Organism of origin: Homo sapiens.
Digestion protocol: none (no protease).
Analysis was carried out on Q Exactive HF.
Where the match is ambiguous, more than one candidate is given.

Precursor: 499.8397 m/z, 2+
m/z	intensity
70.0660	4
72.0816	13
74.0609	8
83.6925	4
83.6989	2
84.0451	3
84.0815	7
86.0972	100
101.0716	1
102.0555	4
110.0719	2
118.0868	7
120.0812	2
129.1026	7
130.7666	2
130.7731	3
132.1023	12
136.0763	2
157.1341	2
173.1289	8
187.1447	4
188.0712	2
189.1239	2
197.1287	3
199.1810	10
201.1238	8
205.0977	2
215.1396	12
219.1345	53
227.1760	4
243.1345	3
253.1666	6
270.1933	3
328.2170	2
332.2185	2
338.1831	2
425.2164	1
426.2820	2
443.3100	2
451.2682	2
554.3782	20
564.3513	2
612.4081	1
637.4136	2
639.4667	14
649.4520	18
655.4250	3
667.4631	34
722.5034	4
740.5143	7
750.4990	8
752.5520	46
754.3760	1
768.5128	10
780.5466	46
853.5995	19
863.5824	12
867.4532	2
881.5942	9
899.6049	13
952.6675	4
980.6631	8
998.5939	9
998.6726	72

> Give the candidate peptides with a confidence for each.
- IRVGKIITV (secure, 99%)

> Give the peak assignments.
72.08 is V immonium | 74.06 is T immonium | 84.08 is K-NH3 immonium | 86.10 is L/I immonium | 118.09 is y1 | 187.14 is internal IT-CO | 197.13 is internal IT-H2O | 199.18 is internal II-CO | 201.12 is y2-H2O | 215.14 is internal IT | 219.13 is y2 | 227.18 is internal II | 253.17 is b2-NH3 | 270.19 is b2 | 332.22 is y3 | 426.28 is b4 | 554.38 is b5 | 612.41 is y6-H2O | 639.47 is a6 | 649.45 is b6-H2O | 667.46 is b6 | 752.55 is a7 | 780.55 is b7 | 853.60 is a8 | 863.58 is b8-H2O | 881.59 is b8 | 998.67 is p

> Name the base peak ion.
The ion at m/z 86.0972 is L/I immonium, corresponding to the immonium ion of leucine or isoleucine.

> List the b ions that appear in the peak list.
b2, b4, b5, b6, b7 and b8.

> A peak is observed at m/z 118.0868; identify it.
m/z 118.0868 is labelled y1, which refers to the last residue (V), charge 1+.